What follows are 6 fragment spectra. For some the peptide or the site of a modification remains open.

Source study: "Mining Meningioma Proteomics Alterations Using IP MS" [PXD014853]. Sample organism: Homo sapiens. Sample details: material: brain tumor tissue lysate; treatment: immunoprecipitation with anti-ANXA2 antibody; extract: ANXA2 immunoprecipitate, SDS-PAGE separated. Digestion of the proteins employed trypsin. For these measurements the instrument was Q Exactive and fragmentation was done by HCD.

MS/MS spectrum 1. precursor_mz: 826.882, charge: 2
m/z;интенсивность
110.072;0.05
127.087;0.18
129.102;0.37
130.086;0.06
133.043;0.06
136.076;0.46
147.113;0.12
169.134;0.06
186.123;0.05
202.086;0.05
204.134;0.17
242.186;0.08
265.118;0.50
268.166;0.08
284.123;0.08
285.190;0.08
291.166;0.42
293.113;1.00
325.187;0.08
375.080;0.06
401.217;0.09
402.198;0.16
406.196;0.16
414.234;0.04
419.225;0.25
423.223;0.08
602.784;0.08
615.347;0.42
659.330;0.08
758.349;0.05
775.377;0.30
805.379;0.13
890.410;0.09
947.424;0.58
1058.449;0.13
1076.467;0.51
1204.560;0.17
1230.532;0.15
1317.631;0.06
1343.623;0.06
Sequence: no peptide assigned

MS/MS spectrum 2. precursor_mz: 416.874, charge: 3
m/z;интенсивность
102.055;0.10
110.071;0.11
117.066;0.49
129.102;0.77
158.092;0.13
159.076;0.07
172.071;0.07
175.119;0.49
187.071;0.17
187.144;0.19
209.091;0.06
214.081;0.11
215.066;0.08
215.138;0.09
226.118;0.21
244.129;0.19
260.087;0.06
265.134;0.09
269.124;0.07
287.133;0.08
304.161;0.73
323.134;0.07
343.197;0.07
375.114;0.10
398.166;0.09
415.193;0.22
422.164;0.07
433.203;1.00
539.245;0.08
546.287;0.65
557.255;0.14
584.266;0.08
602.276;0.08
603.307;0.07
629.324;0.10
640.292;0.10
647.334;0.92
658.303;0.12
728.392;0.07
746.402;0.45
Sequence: [+57.0215]-SDDKVTLEER - 75%; or anything else - 25%
Peak annotations: 175.119 [y1]; 304.161 [y2]; 433.203 [y3]; 546.287 [y4]; 647.334 [y5]; 746.402 [y6]; 260.087 [b2]; 375.114 [b3]; 602.276 [b5]; 158.092 [y1-NH3]; 287.133 [y2-NH3]; 415.193 [y3-H2O]; 265.134 [y4-NH3²⁺]; 629.324 [y5-H2O]; 728.392 [y6-H2O]; 584.266 [b5-H2O]; 117.066 [a1]; 187.144 [internal TL-CO]; 215.138 [internal TL]; 244.129 [internal DK]; 343.197 [internal DKV]; 102.055 [immonium E]

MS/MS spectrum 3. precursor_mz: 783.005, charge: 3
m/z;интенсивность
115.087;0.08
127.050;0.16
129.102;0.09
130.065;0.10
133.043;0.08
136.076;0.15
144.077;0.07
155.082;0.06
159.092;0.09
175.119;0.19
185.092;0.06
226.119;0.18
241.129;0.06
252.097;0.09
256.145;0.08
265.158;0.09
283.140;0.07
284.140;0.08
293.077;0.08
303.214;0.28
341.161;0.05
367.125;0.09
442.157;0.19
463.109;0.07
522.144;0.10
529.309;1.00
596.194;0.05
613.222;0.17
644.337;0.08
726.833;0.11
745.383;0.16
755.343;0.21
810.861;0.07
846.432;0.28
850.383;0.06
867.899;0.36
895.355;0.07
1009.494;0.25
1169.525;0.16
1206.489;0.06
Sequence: [+57.0215]-NPDNDPQGPWC[+57.0215]YTTDPEKR - 45%; or NPD[+57.0215]NDPQGPWC[+57.0215]YTTDPEKR - 15%; or anything else - 40%
The fragments leave the site open.
Peak annotations under the best match: 175.119 [y1]; 303.214 [y2]; 529.309 [y4]; 265.158 [y4²⁺]; 644.337 [y5]; 745.383 [y6]; 846.432 [y7]; 1009.494 [y8]; 1169.525 [y9]; 726.833 [y11²⁺]; 755.343 [y12²⁺]; 867.899 [y14²⁺]; 613.222 [b5]; 895.355 [b8]; 810.861 [y13-NH3²⁺]; 252.097 [b2-NH3]; 367.125 [b3-NH3]; 596.194 [b5-NH3]; 144.077 [a1]; 241.129 [a2]; 155.082 [internal GP]; 226.119 [internal PQ]; 256.145 [internal PW-CO]; 283.140 [internal PQG]; 284.140 [internal PW]; 341.161 [internal GPW]; 442.157 [internal PDND]; 133.043 [immonium C(cam)]; 136.076 [immonium Y]; 159.092 [immonium W]

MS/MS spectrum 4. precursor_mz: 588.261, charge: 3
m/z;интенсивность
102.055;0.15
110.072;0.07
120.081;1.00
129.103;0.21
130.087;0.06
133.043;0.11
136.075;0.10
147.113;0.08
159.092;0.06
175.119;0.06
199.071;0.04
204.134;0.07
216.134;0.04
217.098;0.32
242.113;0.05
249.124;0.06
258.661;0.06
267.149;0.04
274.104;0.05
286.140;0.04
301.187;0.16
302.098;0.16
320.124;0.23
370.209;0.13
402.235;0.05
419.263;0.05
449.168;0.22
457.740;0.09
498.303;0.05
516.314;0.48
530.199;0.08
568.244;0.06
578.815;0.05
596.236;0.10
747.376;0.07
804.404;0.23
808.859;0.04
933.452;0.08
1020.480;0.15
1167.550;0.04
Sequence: [+57.0215]-FDEFFSEGC[+57.0215]APGSKK - 65%; or FD[+57.0215]EFFSEGC[+57.0215]APGSKK - 10%; or anything else - 25%
The fragments leave the site open.
Peak annotations under the best match: 147.113 [y1]; 419.263 [y4]; 516.314 [y5]; 258.661 [y5²⁺]; 747.376 [y7]; 804.404 [y8]; 933.452 [y9]; 1020.480 [y10]; 1167.550 [y11]; 320.124 [b2]; 449.168 [b3]; 596.236 [b4]; 129.103 [y1-H2O]; 130.087 [y1-NH3]; 402.235 [y4-NH3]; 498.303 [y5-H2O]; 568.244 [a4]; 216.134 [internal SK]; 242.113 [internal PGS]; 274.104 [internal SEG]; 370.209 [internal PGSK]; 102.055 [immonium E]; 120.081 [immonium F]; 133.043 [immonium C(cam)]

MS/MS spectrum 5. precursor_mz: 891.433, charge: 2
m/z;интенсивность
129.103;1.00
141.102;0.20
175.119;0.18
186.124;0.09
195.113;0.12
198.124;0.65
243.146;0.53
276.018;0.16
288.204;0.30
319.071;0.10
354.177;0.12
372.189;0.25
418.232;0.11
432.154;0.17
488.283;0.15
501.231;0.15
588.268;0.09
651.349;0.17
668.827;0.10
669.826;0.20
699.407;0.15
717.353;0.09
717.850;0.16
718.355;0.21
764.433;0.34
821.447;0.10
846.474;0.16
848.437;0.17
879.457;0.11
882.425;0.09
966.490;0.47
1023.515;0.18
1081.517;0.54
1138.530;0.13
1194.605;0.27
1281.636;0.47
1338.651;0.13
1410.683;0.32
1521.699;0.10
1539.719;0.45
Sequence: [+57.0215]-GKEESLDSDLYAELR - 70%; or anything else - 30%
Peak annotations: 175.119 [y1]; 288.204 [y2]; 488.283 [y4]; 651.349 [y5]; 764.433 [y6]; 879.457 [y7]; 966.490 [y8]; 1081.517 [y9]; 1194.605 [y10]; 1281.636 [y11]; 1410.683 [y12]; 1539.719 [y13]; 243.146 [b2]; 372.189 [b3]; 501.231 [b4]; 588.268 [b5]; 1521.699 [y13-H2O]; 354.177 [b3-H2O]; 882.425 [precursor-H2O²⁺]

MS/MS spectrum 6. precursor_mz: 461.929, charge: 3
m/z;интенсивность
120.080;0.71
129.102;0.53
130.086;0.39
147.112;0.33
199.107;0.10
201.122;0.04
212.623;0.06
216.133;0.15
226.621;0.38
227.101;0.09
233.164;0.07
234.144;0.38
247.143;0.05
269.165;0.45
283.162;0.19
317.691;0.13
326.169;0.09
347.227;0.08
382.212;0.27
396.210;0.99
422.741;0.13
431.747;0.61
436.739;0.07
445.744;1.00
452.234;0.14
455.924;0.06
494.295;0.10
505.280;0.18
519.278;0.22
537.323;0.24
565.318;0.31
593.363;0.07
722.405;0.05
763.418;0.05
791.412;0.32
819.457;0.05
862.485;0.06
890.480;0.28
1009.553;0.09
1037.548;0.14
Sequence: RTH[+57.0215]LPEVFLSK - 60%; or [+57.0215]-RTHLPEVFLSK - 10%; or anything else - 30%
The fragments leave the site open.
Peak annotations under the best match: 147.112 [y1]; 234.144 [y2]; 347.227 [y3]; 494.295 [y4]; 593.363 [y5]; 722.405 [y6]; 819.457 [y7]; 452.234 [b3]; 226.621 [b3²⁺]; 565.318 [b4]; 283.162 [b4²⁺]; 791.412 [b6]; 396.210 [b6²⁺]; 890.480 [b7]; 445.744 [b7²⁺]; 1037.548 [b8]; 519.278 [b8²⁺]; 129.102 [y1-H2O]; 130.086 [y1-NH3]; 216.133 [y2-H2O]; 436.739 [b7-H2O²⁺]; 537.323 [a4]; 763.418 [a6]; 862.485 [a7]; 1009.553 [a8]; 455.924 [precursor-H2O³⁺]; 199.107 [internal PE-CO]; 201.122 [internal LS]; 227.101 [internal PE]; 247.143 [internal VF]; 326.169 [internal PEV]; 120.080 [immonium F]